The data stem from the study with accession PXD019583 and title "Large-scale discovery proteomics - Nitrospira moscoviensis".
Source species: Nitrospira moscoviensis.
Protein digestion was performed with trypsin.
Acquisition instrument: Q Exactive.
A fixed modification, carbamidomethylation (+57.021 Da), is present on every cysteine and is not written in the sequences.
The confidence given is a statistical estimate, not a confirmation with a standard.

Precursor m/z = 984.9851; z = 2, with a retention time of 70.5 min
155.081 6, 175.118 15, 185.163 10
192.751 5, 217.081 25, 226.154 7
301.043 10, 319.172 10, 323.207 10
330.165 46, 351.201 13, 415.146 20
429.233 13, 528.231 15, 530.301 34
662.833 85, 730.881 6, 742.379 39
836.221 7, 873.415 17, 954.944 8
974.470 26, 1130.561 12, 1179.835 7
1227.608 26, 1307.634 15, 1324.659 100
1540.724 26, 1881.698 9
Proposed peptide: TDLVSEPPGVTMPDQLNR
Assignment confidence: 0.99
Other possibilities: n/a
Mods: none | Molecular formula: C83H137N23O30S | Bond coverage: 11 of 17 | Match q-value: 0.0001 | Source protein: Phosphopentomutase (NITMOv2_2483, A0A0K2GD63) | Species: Nitrospira moscoviensis | Observed mass: 1967.956 Da
Identified fragments:
1324.66,b13
662.83,y12++
330.17,b3
742.38,y6
530.30,y4
1540.72,y14
974.47,y8
217.08,b2
873.42,y7
1307.63,y12-NH3
175.12,y1
351.20,int(PPGV)
429.23,b4
1130.56,y10
155.08,int(PG)